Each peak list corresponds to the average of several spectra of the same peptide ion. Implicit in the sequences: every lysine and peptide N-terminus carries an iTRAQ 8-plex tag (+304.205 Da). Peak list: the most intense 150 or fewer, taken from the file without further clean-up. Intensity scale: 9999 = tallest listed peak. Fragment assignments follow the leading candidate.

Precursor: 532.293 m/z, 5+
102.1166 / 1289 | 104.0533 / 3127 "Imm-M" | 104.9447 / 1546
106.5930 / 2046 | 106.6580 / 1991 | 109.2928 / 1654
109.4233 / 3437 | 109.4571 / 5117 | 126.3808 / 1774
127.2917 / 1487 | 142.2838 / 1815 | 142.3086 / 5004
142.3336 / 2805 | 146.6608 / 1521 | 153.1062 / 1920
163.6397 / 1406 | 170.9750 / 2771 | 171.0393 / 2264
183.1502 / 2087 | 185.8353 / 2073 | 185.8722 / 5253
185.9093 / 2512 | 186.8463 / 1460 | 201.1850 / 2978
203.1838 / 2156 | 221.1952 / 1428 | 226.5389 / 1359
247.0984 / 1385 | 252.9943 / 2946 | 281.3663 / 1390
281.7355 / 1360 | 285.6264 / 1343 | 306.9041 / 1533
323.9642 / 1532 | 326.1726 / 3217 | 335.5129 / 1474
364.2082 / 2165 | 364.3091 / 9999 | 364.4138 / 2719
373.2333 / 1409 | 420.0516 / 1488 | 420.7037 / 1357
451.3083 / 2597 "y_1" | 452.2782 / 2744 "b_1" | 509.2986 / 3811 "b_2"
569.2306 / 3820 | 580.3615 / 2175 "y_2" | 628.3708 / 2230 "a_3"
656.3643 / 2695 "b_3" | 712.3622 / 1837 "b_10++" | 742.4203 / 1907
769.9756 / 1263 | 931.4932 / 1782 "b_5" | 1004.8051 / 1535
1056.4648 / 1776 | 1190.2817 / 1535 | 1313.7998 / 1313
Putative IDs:
1) FGFFQAINHGVPLDVMEK (prob. 0.90)
Molecular formula: C110[13C]14H189N29[15N]2O31S
Theoretical neutral mass: 2656.4297 Da
Share of listed intensity explained: 17%
Bonds covered: 7 of 17
Protein match: Probable 2-oxoacid dependent dioxygenase (GSL-OH, Q9SKK4)
Order not shown by the fragments: F4-Q5, A6-G10, V11-M16

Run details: The analysed material came from Arabidopsis thaliana. Fragmentation used: HCD.